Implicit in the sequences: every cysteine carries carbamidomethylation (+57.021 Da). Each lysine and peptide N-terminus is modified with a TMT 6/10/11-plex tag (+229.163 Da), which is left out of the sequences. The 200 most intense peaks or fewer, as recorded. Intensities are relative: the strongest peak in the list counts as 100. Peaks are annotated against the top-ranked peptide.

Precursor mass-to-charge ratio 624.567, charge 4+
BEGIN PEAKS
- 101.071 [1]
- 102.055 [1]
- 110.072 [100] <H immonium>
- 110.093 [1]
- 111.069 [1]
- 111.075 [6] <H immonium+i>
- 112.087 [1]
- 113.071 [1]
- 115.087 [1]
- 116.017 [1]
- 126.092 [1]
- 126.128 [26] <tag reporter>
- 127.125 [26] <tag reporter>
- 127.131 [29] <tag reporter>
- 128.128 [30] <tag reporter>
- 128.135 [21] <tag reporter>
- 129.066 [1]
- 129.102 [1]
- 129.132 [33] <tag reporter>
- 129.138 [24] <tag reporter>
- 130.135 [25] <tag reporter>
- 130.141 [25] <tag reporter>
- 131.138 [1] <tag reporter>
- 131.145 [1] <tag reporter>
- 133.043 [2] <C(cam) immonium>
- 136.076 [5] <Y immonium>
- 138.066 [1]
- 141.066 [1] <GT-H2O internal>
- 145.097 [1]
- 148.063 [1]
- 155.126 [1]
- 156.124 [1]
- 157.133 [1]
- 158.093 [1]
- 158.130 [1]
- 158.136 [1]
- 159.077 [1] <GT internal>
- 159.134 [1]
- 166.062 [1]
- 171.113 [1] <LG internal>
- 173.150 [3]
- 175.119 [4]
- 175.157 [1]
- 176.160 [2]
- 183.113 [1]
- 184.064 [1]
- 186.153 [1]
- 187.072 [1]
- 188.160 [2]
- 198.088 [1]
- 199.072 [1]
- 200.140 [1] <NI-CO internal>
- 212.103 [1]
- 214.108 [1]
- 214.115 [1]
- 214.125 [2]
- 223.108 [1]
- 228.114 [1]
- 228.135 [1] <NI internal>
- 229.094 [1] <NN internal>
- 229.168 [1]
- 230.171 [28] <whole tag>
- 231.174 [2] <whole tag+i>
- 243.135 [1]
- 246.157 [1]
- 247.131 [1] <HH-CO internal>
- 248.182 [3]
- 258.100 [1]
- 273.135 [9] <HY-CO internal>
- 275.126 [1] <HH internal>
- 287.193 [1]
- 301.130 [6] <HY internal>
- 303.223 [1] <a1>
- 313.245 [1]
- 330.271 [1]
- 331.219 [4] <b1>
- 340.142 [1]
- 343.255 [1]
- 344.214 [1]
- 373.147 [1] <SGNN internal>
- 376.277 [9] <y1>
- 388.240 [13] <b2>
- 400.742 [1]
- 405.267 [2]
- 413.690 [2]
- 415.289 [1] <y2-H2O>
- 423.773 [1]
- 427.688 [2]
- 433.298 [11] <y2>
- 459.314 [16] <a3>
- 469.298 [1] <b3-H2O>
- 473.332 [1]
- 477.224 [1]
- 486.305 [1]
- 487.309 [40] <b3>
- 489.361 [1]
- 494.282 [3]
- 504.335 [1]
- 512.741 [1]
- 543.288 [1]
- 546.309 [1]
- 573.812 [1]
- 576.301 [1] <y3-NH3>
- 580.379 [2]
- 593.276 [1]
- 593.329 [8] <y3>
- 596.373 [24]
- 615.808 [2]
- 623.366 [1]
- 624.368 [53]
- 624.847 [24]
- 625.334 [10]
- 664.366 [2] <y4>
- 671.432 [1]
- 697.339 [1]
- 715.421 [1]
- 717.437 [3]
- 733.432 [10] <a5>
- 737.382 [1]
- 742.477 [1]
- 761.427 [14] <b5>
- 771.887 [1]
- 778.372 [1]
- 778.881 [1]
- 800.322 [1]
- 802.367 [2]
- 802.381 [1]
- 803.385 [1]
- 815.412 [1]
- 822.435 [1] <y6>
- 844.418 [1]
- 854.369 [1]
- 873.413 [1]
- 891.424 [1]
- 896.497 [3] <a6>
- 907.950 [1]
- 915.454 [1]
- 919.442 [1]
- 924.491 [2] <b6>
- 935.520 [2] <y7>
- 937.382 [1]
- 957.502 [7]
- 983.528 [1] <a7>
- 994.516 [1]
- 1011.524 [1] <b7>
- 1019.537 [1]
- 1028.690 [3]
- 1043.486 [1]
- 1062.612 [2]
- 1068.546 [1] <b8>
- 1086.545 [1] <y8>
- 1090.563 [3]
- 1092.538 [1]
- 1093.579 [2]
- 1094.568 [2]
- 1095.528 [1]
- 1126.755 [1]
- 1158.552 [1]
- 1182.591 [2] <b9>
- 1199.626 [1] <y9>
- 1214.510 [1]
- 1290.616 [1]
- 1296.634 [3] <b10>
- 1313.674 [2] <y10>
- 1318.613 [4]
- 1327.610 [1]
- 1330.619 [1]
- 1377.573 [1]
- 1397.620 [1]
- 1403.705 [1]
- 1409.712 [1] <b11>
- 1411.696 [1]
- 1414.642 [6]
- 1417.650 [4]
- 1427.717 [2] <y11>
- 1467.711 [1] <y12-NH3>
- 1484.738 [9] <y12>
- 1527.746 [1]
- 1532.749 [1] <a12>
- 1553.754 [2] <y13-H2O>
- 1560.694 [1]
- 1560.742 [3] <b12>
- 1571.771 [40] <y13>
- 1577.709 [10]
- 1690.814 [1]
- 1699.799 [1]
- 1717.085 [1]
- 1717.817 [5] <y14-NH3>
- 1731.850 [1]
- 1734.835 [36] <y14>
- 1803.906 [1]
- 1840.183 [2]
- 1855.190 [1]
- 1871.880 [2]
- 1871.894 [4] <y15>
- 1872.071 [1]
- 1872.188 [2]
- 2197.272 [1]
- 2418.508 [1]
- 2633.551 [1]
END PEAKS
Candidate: TGVHHYSGNNIELGTACGK plus a sodium ion in place of a proton (+21.982 Da), site not determined (probable)
Protein match: Large ribosomal subunit protein eL30 (RPL30, P62888)
Organism: Homo sapiens
Neutral mass: 2494.239 Da

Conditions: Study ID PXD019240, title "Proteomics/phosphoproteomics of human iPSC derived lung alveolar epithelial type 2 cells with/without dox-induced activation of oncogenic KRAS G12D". organism=Homo sapiens. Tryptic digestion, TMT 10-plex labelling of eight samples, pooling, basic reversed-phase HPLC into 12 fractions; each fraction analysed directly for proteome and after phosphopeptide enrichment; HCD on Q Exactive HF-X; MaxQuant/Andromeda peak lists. The sample: strain: iPSC line with NKX2-1 GFP and SFTPC tdTomato reporters; material: iPSC-derived alveolar epithelial type 2 cells; genotype: doxycycline-inducible KRAS G12D in AAVS1; extract: whole proteome; tmt mix: doxycycline vs vehicle. Digestion enzyme: trypsin. Source instrument: Q Exactive HF-X. Fragments with a clear isotope pattern were recalculated as singly charged ions.